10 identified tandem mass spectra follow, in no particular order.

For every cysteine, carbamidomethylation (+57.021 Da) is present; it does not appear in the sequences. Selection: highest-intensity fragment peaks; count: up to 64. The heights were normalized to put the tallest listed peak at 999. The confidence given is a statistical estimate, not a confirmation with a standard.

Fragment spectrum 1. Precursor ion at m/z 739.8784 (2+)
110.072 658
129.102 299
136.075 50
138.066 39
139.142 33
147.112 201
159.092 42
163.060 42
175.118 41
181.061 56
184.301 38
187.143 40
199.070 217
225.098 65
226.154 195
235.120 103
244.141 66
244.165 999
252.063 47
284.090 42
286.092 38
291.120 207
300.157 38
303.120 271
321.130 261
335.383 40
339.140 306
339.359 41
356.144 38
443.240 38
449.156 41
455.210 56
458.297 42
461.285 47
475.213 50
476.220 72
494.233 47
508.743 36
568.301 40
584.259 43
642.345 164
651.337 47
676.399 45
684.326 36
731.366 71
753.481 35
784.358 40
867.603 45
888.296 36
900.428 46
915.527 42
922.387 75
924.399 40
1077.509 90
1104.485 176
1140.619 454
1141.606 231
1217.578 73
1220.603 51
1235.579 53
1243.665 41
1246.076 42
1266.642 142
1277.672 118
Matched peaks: y1+ at 147.112, y2+ at 244.165, y4+ at 458.297, y10+ at 1140.619, y11+ at 1277.672, b3+ at 339.140, b8+ at 922.387, b11+ at 1235.579, y1-H2O+ at 129.102, y2-H2O+ at 226.154, b3-H2O+ at 321.130, b10-H2O+ at 1104.485, b11-H2O+ at 1217.578, prec-NH3++ at 731.366, internal-SH at 225.098, internal-HP at 235.120, internal-PEE at 356.144, internal-PEEV at 455.210, internal-PEEVE at 584.259, immonium H at 110.072
Candidate: NSHPEEVEVTLPK
Confidence: confident, 99%
Alternatives: none found
Source protein: Serpin domain-containing protein (NEMVEDRAFT_v1g186693, A7S7S1)
Residues: 261-273
Precursor neutral mass: 1477.742 Da

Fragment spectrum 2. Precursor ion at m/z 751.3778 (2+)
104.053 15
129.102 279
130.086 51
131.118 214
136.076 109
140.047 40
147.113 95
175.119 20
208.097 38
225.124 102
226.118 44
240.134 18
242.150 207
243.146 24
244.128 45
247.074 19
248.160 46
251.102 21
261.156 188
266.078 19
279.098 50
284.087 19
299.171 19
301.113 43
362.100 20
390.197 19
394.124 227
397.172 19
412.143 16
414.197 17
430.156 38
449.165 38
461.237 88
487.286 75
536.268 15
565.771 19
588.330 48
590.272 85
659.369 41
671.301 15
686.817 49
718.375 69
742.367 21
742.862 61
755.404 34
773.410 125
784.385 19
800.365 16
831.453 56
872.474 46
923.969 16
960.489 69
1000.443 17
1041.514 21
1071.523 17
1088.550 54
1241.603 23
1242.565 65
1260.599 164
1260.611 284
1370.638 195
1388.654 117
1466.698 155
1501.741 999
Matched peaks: y1+ at 147.113, y2+ at 261.156, y3+ at 390.197, y4+ at 461.237, y5+ at 590.272, y6+ at 718.375, y7+ at 831.453, y8+ at 960.489, y9+ at 1088.550, y11+ at 1260.611, y12+ at 1388.654, b2+ at 242.150, b3+ at 299.171, b4+ at 414.197, b6+ at 671.301, b7+ at 784.385, b9+ at 1041.514, b11+ at 1241.603, y1-H2O+ at 129.102, y1-NH3+ at 130.086, y2-H2O+ at 243.146, y2-NH3+ at 244.128, y9-NH3+ at 1071.523, y9-NH3++ at 536.268, y12-H2O+ at 1370.638, b2-NH3+ at 225.124, b4-NH3+ at 397.172, prec-H2O++ at 742.367, prec-NH3++ at 742.862, prec+ at 1501.741, internal-QGD at 301.113, internal-GDQE at 430.156
Candidate: LQGDQELKEAENK
Confidence: confident, 99%
Alternatives: none found
Source protein: phosphoenolpyruvate mutase (NEMVEDRAFT_v1g189422, A7SG07)
Residues: 265-277
Precursor neutral mass: 1500.741 Da

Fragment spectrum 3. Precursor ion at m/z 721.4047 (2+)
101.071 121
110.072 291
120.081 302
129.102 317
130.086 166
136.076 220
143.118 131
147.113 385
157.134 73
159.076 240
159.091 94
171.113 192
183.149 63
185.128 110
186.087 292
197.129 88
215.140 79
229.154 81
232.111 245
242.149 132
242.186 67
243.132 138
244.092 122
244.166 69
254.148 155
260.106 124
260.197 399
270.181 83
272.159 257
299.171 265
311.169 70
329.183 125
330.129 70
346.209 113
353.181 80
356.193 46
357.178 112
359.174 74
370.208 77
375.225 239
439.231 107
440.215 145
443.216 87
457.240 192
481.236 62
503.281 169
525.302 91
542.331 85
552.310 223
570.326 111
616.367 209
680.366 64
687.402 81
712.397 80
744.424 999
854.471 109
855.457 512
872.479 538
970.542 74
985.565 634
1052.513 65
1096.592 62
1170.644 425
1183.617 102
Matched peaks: y1+ at 147.113, y2+ at 260.197, y3+ at 375.225, y4+ at 503.281, y5+ at 616.367, y6+ at 687.402, y7+ at 744.424, y8+ at 872.479, y9+ at 985.565, y11+ at 1170.644, b2+ at 159.076, b3+ at 272.159, b4+ at 329.183, b5+ at 457.240, b6+ at 570.326, y1-H2O+ at 129.102, y1-NH3+ at 130.086, y2-H2O+ at 242.186, y8-H2O+ at 854.471, y8-NH3+ at 855.457, y10-NH3+ at 1096.592, b3-H2O+ at 254.148, b4-H2O+ at 311.169, b5-H2O+ at 439.231, b5-NH3+ at 440.215, b6-H2O+ at 552.310, b7-H2O+ at 680.366, a3+ at 244.166, a6+ at 542.331, prec-H2O++ at 712.397, internal-GL-CO at 143.118, internal-AL-CO at 157.134, internal-GL at 171.113, internal-AL at 185.128, internal-GQ at 186.087, internal-QL at 242.149, internal-QD at 244.092, internal-LGQ at 299.171, internal-GLGQ at 356.193, internal-LQD at 357.178, internal-QLQ at 370.208, immonium Q at 101.071
Candidate: TGLGQLQGALQDIK
Confidence: confident, 99%
Alternatives: none found
Source protein: Uncharacterized protein (NEMVEDRAFT_v1g10193, A7SSX1)
Residues: 38-51
Precursor neutral mass: 1440.795 Da

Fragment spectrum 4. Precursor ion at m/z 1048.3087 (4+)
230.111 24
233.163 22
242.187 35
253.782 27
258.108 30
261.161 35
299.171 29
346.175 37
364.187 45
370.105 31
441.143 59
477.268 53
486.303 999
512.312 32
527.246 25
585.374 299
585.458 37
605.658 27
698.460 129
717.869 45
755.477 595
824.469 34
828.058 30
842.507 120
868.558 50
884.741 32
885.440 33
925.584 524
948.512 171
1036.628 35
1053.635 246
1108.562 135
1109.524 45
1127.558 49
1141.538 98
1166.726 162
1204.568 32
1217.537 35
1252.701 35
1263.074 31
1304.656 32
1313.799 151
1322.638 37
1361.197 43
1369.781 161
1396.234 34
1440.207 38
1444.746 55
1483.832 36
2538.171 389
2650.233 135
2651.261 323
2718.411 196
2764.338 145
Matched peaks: y4+ at 486.303, y5+ at 585.374, y6+ at 698.460, y7+ at 755.477, y8+ at 868.558, y9+ at 925.584, y10+ at 1053.635, y11+ at 1166.726, y12+ at 1313.799, b3+ at 364.187, b4+ at 477.268, b13++ at 717.869, b23+ at 2538.171, b24+ at 2651.261, b25+ at 2764.338, b3-H2O+ at 346.175, b11-H2O+ at 1204.568, internal-LF-CO at 233.163, internal-LK at 242.187, internal-AEG at 258.108, internal-LF at 261.161, internal-IQG at 299.171
Candidate: YSILKPDCGTSVLEEKPDTM[Oxidation]AEGLLLFIQGLGLVPTLR
Confidence: probable, 90%
Alternatives: none found
Source protein: Protein NDRG3 (NEMVEDRAFT_v1g247562, A7SUY2)
Residues: 277-314
Precursor neutral mass: 4189.206 Da

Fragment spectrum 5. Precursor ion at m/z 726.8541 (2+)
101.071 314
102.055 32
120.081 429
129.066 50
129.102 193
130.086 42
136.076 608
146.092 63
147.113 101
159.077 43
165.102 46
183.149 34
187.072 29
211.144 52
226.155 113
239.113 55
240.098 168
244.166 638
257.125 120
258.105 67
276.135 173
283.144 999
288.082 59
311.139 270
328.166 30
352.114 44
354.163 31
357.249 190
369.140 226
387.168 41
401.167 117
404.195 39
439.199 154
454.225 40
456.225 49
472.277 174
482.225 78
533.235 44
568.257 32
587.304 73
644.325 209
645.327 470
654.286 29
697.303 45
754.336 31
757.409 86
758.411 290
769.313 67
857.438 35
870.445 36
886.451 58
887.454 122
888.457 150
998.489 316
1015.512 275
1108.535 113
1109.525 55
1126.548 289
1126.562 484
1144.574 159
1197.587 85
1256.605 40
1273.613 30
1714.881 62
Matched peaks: y1+ at 147.113, y2+ at 244.166, y3+ at 357.249, y4+ at 472.277, y5+ at 587.304, y6+ at 644.325, y7+ at 757.409, y8+ at 886.451, y11++ at 645.327, b2+ at 311.139, b3+ at 439.199, y1-H2O+ at 129.102, y1-NH3+ at 130.086, y2-H2O+ at 226.155, a2+ at 283.144, internal-LP-CO at 183.149, internal-LP at 211.144, internal-QQ at 257.125, internal-FQ at 276.135, internal-GDD at 288.082, internal-IGDD at 401.167, internal-FQQ at 404.195, internal-FQQE at 533.235, immonium Q at 101.071, immonium E at 102.055, immonium F at 120.081, immonium Y at 136.076
Candidate: YFQQEIGDDLPK
Confidence: confident, 99%
Alternatives: none found
Source protein: phosphoenolpyruvate carboxykinase (GTP) (NEMVEDRAFT_v1g166171, A7S417)
Residues: 599-610
Precursor neutral mass: 1451.694 Da

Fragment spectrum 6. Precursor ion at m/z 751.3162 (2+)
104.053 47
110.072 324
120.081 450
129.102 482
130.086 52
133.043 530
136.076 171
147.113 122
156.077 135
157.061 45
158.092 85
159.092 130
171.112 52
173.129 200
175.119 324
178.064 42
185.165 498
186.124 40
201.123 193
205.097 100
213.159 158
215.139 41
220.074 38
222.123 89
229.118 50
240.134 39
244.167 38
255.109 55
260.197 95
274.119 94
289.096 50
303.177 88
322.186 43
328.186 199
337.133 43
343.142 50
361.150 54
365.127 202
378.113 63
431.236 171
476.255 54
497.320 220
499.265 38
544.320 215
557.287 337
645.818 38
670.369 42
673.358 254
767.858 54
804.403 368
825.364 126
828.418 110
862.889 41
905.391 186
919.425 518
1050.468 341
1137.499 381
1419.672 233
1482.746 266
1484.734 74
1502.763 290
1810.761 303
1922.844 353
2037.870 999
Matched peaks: y1+ at 175.119, y2+ at 303.177, y3+ at 431.236, y4+ at 544.320, y5+ at 673.358, y6+ at 804.403, y7+ at 919.425, y8+ at 1050.468, y9+ at 1137.499, b2+ at 205.097, b3+ at 365.127, y1-NH3+ at 158.092, a3+ at 337.133, internal-MDM at 378.113, immonium M at 104.053, immonium F at 120.081, immonium C(cam) at 133.043
Candidate: FGCSMDMELQQR
Confidence: confident, 99%
Alternatives: none found
Source protein: Clathrin/coatomer adaptor adaptin-like N-terminal domain-containing protein (NEMVEDRAFT_v1g102295, A7S2T7)
Residues: 550-561
Precursor neutral mass: 1500.618 Da

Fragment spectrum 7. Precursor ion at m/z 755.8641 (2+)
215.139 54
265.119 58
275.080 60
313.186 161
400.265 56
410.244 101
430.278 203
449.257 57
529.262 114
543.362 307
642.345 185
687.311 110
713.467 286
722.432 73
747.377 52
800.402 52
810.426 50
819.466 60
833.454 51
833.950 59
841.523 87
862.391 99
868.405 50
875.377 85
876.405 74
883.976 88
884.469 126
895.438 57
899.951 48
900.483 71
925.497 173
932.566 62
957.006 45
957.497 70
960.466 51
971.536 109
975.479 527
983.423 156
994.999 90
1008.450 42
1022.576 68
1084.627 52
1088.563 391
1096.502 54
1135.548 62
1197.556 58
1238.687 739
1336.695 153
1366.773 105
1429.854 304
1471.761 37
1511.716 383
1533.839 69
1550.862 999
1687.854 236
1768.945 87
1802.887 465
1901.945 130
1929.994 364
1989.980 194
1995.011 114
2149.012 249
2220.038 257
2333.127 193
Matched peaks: y7+ at 868.405, y8+ at 983.423, y9+ at 1096.502, y10+ at 1197.556
Candidate: AELTIDSEWAYGR
Confidence: probable, 90%
Alternatives: none found
Source protein: peptidylprolyl isomerase (NEMVEDRAFT_v1g129106, A7SRS8)
Residues: 189-201
Precursor neutral mass: 1509.714 Da

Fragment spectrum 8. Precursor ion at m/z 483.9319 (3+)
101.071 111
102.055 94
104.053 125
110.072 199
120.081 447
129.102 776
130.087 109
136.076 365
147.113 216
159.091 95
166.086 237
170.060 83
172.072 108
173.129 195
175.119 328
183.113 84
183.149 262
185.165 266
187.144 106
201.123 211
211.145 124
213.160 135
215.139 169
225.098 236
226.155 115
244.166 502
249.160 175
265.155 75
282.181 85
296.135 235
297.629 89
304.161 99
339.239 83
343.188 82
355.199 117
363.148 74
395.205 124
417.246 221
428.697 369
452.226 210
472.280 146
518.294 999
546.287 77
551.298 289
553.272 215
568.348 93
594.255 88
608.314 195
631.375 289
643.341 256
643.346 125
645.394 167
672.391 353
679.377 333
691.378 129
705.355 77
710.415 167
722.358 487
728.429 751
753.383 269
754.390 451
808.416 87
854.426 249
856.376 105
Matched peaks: y1+ at 175.119, y2+ at 304.161, y3+ at 417.246, y4+ at 518.294, y5+ at 631.375, y6+ at 728.429, b2+ at 225.098, b3+ at 296.135, b4+ at 395.205, b5+ at 452.226, b6+ at 551.298, b7+ at 608.314, b8+ at 722.358, y6-H2O+ at 710.415, immonium E at 102.055, immonium H at 110.072
Candidate: SHAVGVGNPLTLER
Confidence: confident, 99%
Alternatives: none found
Source protein: Histidine ammonia-lyase (NEMVEDRAFT_v1g160941, A7RNI1)
Residues: 193-206
Precursor neutral mass: 1448.774 Da

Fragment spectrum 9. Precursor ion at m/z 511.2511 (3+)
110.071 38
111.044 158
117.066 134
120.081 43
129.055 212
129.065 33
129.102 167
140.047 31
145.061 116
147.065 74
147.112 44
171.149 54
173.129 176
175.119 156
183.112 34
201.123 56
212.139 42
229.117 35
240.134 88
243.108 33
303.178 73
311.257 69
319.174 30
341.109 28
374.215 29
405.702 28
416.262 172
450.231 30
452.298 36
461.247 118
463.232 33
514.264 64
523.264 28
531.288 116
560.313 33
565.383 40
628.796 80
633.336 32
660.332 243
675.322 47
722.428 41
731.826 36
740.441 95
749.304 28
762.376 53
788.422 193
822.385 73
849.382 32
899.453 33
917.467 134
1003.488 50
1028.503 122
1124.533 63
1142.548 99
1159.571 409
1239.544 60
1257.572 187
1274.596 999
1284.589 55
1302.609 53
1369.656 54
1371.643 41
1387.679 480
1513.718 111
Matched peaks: y1+ at 175.119, y2+ at 303.178, y3+ at 416.262, y4+ at 531.288, y5+ at 660.332, y6+ at 788.422, y7+ at 917.467, y8++ at 523.264, y9+ at 1159.571, y10+ at 1274.596, y11+ at 1387.679, y11+++ at 463.232, b2+ at 145.061, y4-NH3+ at 514.264, y7-H2O+ at 899.453, y7-H2O++ at 450.231, y8-NH3+ at 1028.503, y9-NH3+ at 1142.548, y10-NH3+ at 1257.572, y10-H2O++ at 628.796, b3-H2O+ at 240.134, a2+ at 117.066, internal-SL-CO at 173.129, internal-SL-H2O at 183.112, internal-SL at 201.123, internal-LD at 229.117, internal-NQ at 243.108
Candidate: GSLDNQEKEDIQR
Confidence: confident, 99%
Alternatives: none found
Source protein: J domain-containing protein (NEMVEDRAFT_v1g182231, A7RUW4)
Residues: 330-342
Precursor neutral mass: 1530.731 Da

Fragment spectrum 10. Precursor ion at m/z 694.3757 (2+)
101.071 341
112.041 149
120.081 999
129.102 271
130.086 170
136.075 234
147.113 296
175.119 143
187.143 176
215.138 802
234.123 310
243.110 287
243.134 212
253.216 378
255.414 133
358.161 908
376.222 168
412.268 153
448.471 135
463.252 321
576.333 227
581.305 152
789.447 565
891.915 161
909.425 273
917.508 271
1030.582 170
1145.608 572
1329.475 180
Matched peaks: y1+ at 147.113, y3+ at 376.222, y4+ at 463.252, y5+ at 576.333, y7+ at 789.447, y8+ at 917.508, y9+ at 1030.582, y10+ at 1145.608, b2+ at 243.134, b3+ at 358.161, y1-H2O+ at 129.102, y1-NH3+ at 130.086, a2+ at 215.138, internal-QN at 243.110, immonium Q at 101.071
Candidate: IEDLQNVLSQTK
Confidence: confident, 99%
Alternatives: none found
Source protein: V-type proton ATPase subunit a (NEMVEDRAFT_v1g234753, A7S1B9)
Residues: 274-285
Precursor neutral mass: 1386.737 Da

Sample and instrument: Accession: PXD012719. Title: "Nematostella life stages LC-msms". Sample source (organism): Nematostella vectensis. The study compares proteomes, especially toxin abundances, across life stages of the sea anemone Nematostella vectensis. Unfertilized eggs (4 replicates) were re-run separately from other stages to avoid carry-over of abundant adult toxins, and one adult female sample was re-run for comparability with the earlier dataset. Digest: trypsin. Measurements were performed with Q Exactive as the instrument. Fragments with a clear isotope pattern were recalculated as singly charged ions.